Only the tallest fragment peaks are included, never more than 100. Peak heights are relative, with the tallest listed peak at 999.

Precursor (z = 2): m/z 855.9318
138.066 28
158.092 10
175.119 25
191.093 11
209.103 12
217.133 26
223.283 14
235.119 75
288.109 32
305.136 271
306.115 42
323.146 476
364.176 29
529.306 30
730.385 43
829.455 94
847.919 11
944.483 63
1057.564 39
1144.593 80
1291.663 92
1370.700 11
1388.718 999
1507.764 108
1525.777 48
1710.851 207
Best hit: NAHPFSLDVSNPASVR (confidence 0.99)
Calculated monoisotopic mass: 1709.8485 Da | Bonds covered: 10 of 15 | Protein: 3-oxoacyl-(Acyl-carrier-protein) reductase (fabG1, A0A060HN26) | Precursor neutral mass: 1709.849 Da | Order taken from the database: N1-A2, S10-N11, P12-V15
Assigned peaks: [(158.092, "a2"), (175.119, "y1"), (209.103, "internal AH"), (235.119, "internal HP"), (305.136, "b3-H2O"), (323.146, "b3"), (529.306, "y5"), (730.385, "y7"), (829.455, "y8"), (944.483, "y9"), (1057.564, "y10"), (1144.593, "y11"), (1291.663, "y12"), (1370.700, "y13-H2O"), (1388.718, "y13"), (1507.764, "y14-H2O"), (1525.777, "y14"), (1710.851, "precursor")]

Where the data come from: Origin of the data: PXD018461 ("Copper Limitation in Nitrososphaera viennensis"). The sample is from Nitrososphaera viennensis EN76. The sample: strain: EN76; material: cells; treatment: copper limitation (TETA chelator); time: 13 days; extract: TRIzol protein extract. The sample was digested using trypsin. The instrument was Q Exactive Plus. Processing: isotope clusters collapsed and converted to charge 1; other peaks left as measured.